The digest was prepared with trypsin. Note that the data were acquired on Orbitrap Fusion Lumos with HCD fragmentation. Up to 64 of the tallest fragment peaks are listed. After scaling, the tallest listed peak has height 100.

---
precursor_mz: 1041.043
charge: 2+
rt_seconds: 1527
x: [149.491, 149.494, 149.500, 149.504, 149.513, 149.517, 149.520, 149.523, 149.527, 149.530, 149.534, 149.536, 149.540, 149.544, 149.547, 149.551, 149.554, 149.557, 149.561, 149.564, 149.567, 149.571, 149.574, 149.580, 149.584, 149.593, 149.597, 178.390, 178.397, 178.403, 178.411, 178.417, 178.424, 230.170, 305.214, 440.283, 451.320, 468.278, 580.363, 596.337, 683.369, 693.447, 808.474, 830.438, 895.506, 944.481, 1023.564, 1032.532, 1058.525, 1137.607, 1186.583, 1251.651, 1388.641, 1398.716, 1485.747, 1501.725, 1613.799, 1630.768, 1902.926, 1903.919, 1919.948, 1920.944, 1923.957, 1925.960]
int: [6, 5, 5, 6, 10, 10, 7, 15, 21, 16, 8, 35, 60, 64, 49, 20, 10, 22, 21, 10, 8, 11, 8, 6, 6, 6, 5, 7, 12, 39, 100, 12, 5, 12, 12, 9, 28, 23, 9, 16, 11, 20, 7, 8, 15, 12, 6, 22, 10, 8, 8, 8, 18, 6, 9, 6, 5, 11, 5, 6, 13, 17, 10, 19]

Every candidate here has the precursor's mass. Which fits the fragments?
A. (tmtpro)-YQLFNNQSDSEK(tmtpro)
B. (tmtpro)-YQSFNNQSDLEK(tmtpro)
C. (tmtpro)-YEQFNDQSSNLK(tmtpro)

Answer: B

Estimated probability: 99%
Peak assignments:
y1 +K(tmtpro): 451.320
y2 +E: 580.363
y3 +L: 693.447
y4 +D: 808.474
y5 +S: 895.506
y6 +Q: 1023.564
y7 +N: 1137.607
y8 +N: 1251.651
y9 +F: 1398.716
y10 +S: 1485.747
y11 +Q: 1613.799
b1 +(tmtpro)-Y: 468.278
b2 +Q: 596.337
b3 +S: 683.369
b4 +F: 830.438
b5 +N: 944.481
b6 +N: 1058.525
b7 +Q: 1186.583
b9 +SD: 1388.641
b10 +L: 1501.725
b11 +E: 1630.768
a1: 440.283
p-17(2+): 1032.532
whole tag: 305.214